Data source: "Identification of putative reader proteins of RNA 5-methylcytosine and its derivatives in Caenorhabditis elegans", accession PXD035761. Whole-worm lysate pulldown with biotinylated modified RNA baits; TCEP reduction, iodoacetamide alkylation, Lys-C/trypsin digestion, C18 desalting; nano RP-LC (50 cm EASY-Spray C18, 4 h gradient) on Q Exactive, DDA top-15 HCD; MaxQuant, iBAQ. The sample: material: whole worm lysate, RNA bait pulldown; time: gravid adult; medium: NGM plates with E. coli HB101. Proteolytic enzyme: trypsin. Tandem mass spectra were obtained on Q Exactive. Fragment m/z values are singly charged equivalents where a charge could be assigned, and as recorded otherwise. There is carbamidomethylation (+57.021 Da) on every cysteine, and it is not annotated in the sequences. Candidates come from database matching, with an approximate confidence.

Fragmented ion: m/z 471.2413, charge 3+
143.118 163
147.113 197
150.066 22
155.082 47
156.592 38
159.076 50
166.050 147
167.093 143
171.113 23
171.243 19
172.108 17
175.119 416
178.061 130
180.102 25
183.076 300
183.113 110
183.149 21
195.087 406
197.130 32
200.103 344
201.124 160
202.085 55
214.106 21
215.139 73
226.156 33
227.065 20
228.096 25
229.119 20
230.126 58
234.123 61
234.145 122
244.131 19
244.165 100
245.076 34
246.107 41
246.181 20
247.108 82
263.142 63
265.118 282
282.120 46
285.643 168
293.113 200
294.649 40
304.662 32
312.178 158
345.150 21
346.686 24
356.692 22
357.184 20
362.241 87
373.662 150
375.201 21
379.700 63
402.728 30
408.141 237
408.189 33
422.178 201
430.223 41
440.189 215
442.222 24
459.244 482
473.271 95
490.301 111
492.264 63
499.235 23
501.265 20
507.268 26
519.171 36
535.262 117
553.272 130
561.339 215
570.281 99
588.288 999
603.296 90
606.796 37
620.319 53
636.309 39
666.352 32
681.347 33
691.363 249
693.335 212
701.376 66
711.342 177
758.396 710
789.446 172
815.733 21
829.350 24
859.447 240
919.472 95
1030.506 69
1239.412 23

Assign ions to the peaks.
175.119: y1 +R | 312.178: y2 +H | 156.592: y2++ | 459.244: y3 +F | 230.126: y3++ | 588.288: y4 +E | 294.649: y4++ | 701.376: y5 +I | 758.396: y6 +G | 379.700: y6++ | 859.447: y7 +T | 430.223: y7++ | 195.087: b2 +GH | 282.120: b3 +S | 440.189: b5 +GT | 553.272: b6 +L | 711.342: b8 +TG | 442.222: y3-NH3 | 570.281: y4-H2O | 285.643: y4-H2O++ | 422.178: b5-H2O | 535.262: b6-H2O | 636.309: b7-H2O | 693.335: b8-H2O | 167.093: a2 | 143.118: int GI-CO | 159.076: int GT | 171.113: int GI | 197.130: int TL-H2O | 215.139: int TL | 228.096: int SGT-H2O | 246.107: int SGT

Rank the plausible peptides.
GHSGTLTGIEFHR
Probability correct: 0.99
Also possible: n/a

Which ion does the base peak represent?
The signal at m/z 588.288 corresponds to y4, namely the last 4 residues (EFHR), charge 1+.

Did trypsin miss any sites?
Missed sites: 0.

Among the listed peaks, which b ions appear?
b2, b3, b5, b6 and b8.

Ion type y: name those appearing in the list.
y1, y2, y3, y4, y5, y6 and y7.